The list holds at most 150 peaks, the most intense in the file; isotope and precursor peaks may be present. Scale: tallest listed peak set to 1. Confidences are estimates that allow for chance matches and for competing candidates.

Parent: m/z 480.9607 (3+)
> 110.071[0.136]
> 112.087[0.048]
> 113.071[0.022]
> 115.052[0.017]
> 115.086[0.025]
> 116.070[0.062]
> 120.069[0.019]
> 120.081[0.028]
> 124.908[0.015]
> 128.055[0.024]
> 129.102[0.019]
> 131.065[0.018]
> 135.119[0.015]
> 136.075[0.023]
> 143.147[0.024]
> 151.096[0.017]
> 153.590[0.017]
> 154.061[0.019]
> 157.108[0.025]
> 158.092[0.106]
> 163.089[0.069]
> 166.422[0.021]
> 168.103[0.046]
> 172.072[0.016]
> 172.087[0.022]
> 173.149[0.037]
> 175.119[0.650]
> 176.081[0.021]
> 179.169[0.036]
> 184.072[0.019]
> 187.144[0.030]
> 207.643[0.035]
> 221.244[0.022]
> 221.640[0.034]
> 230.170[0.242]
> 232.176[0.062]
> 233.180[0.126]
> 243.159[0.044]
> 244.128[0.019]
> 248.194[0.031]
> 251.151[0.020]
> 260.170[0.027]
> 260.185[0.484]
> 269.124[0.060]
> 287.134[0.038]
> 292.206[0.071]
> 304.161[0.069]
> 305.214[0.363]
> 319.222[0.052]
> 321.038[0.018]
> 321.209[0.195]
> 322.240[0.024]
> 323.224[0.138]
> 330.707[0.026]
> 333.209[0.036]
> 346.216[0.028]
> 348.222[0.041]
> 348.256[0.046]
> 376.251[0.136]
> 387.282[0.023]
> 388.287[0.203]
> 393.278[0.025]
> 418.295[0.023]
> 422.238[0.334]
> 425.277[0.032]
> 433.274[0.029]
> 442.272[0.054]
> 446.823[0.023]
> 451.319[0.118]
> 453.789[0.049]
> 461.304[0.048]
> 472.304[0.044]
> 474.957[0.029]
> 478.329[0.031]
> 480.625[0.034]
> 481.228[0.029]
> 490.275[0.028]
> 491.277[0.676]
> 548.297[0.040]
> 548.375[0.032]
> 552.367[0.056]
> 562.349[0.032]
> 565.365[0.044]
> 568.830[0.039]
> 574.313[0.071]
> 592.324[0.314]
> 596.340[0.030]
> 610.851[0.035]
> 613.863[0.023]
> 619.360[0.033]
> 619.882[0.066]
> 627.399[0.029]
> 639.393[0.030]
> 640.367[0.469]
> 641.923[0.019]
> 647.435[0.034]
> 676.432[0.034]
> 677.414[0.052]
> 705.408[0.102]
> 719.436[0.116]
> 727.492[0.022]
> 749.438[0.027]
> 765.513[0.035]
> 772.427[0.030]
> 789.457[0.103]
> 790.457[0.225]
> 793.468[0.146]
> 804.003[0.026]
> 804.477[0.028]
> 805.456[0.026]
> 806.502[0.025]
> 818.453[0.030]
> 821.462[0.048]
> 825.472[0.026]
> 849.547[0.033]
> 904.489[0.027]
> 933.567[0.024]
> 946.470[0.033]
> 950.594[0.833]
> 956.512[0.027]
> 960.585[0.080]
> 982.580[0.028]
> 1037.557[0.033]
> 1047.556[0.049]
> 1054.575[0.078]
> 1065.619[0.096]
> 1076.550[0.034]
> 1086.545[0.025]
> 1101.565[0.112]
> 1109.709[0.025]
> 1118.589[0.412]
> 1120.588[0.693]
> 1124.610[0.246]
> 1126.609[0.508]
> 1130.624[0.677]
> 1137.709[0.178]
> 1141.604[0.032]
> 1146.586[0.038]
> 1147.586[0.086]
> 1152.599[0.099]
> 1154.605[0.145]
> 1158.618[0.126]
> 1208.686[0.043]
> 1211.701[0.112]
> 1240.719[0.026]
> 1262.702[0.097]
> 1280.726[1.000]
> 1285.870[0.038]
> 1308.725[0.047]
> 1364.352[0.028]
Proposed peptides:
1. (+304.21)-ADTLK(+304.21)ER (very strong, 99%)
Calculated monoisotopic mass: 1439.8593 Da; Mass error: +0.7 ppm; Share of listed intensity explained: 28%; Cleavages seen: 6 of 6; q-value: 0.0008; Neutral mass: 1439.860 Da
Peak labels: 112.087 imm. R-NH3, 157.108 y1-H2O, 158.092 y1-NH3, 175.119 y1, 287.134 y2-NH3, 304.161 y2, 305.214 tag ion, 348.256 a1, 376.251 b1, 425.277 y4^2, 474.957 precursor-H2O^3, 491.277 b2, 574.313 b3-H2O, 592.324 b3, 647.435 int. TLK(+304.21), 677.414 a4, 705.408 b4, 719.436 y3-NH3, 849.547 y4, 933.567 y5-NH3, 950.594 y5, 1065.619 y6, 1109.709 a5, 1137.709 b5

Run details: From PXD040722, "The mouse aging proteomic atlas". Organism of origin: Mus musculus. Experimental condition: strain: C57BL/6J; genotype: wild type; mixed in run: ages 6, 15, 24 and 30 months. Digestion was done with trypsin. What were the spectra measured on? Orbitrap Fusion Lumos.